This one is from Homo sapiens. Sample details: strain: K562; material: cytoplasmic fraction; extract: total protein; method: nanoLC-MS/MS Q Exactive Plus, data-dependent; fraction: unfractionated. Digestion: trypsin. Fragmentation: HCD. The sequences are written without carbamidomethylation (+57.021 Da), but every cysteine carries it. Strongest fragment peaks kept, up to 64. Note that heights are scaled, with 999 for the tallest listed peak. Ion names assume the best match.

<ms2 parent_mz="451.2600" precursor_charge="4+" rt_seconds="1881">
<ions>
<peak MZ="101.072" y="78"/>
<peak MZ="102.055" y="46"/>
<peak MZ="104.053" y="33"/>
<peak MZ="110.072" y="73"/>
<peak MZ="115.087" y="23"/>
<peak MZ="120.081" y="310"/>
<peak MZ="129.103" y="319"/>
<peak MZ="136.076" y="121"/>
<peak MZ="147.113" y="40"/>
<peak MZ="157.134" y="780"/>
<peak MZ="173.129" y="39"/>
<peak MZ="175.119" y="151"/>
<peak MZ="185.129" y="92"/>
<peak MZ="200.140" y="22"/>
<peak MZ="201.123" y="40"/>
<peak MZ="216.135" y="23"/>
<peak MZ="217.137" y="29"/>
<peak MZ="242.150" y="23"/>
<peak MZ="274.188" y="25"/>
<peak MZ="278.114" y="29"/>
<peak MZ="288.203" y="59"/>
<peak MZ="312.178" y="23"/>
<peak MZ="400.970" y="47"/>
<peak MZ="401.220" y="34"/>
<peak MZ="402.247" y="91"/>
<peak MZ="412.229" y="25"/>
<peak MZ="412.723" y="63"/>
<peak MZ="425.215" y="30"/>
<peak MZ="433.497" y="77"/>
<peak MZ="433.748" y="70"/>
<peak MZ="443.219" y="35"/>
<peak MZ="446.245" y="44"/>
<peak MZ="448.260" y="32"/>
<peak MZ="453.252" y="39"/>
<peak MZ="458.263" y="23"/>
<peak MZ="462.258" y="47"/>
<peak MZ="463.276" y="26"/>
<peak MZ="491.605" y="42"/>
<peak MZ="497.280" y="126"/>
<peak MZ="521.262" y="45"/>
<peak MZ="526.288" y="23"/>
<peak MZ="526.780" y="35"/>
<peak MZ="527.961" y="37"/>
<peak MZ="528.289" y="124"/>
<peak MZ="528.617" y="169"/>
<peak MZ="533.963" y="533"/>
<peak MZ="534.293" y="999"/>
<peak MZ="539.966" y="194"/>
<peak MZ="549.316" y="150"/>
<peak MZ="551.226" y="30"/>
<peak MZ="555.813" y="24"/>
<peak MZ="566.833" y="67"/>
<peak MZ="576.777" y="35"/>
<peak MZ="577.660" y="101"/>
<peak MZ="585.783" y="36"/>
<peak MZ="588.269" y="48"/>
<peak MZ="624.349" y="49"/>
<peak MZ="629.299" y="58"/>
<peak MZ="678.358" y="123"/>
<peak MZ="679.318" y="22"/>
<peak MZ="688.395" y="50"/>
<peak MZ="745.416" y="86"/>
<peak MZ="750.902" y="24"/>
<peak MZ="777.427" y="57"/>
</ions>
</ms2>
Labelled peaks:
101.072 imm. Q
102.055 imm. E
120.081 imm. F
157.134 a2
175.119 y1
185.129 b2
288.203 y2
402.247 y3
433.497 y14++++
433.748 y14++++ isotope
497.280 y12+++
539.966 y13+++
549.316 y4
566.833 y9++
577.660 y14+++
624.349 y10++
678.358 y5
688.395 y11++
745.416 y12++
777.427 y6
Sequence: AIQNKDRAKVEFNIR
Posterior probability: 90%
Other possibilities: nothing close
Elemental formula: C78H132N26O23; Monoisotopic mass: 1800.9959 Da; Mass error: +8.3 ppm; Explained intensity: 43%; Cleavages seen: 12 of 14; Species: Homo sapiens; Measured neutral mass: 1801.011 Da; Residues the ladder does not order: R7-K9